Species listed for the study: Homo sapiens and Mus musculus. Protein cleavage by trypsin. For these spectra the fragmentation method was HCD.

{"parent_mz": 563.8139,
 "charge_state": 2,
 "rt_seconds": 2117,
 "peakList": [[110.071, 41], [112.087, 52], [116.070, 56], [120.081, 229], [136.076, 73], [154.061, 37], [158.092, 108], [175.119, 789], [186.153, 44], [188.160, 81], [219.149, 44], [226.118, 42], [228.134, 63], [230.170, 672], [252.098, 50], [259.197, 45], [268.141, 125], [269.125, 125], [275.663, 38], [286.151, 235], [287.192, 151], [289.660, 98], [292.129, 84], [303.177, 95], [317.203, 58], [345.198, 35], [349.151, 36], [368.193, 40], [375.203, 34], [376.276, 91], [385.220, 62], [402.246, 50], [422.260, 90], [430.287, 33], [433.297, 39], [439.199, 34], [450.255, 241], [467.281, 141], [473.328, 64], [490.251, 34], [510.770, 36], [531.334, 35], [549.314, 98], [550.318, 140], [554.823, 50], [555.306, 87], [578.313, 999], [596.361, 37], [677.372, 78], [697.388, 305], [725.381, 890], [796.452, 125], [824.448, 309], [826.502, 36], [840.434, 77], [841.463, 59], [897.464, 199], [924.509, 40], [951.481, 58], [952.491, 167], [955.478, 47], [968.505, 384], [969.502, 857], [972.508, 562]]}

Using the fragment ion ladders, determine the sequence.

Precursor m/z = 563.8139, charge = 2+, neutral mass = 1125.613 Da.

Starting from water plus a proton (19.018), the y series reads from the C-terminus:
y1 175.119: +156.101 = R
y2 303.177: +128.058 = Q
y3 402.246: +99.069 = V
y4 549.314: +147.068 = F
y5 677.372: +128.058 = Q
y6 840.434: +163.062 = Y
Final y -> MH+: 286.19 = G with the terminal +229.16

The b ions, taken from the N-terminus, build up from a proton (1.007):
b1 287.192: +286.185 = G with the terminal +229.16
b2 450.255: +163.063 = Y
b3 578.313: +128.058 = Q
b4 725.381: +147.068 = F
b5 824.448: +99.067 = V
Last b ion to whole peptide (MH+, less water): 284.16 = possibly Q + R

The assignment is (+229.16)-GYQFVQR, and calculation gives its mass as 1125.613 Da.

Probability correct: 99%
Assignments:
mz,ion
112.087,immonium R-NH3
120.081,immonium F
136.076,immonium Y
158.092,y1-NH3+
175.119,y1+
228.134,int VQ
230.170,cleaved tag
259.197,a1+
286.151,y2-NH3+
287.192,b1+
292.129,int YQ
303.177,y2+
375.203,int QFV
385.220,y3-NH3+
402.246,y3+
422.260,a2+
439.199,int YQF
450.255,b2+
549.314,y4+
550.318,a3+
555.306,precursor-NH3++
578.313,b3+
677.372,y5+
697.388,a4+
725.381,b4+
796.452,a5+
824.448,b5+
840.434,y6+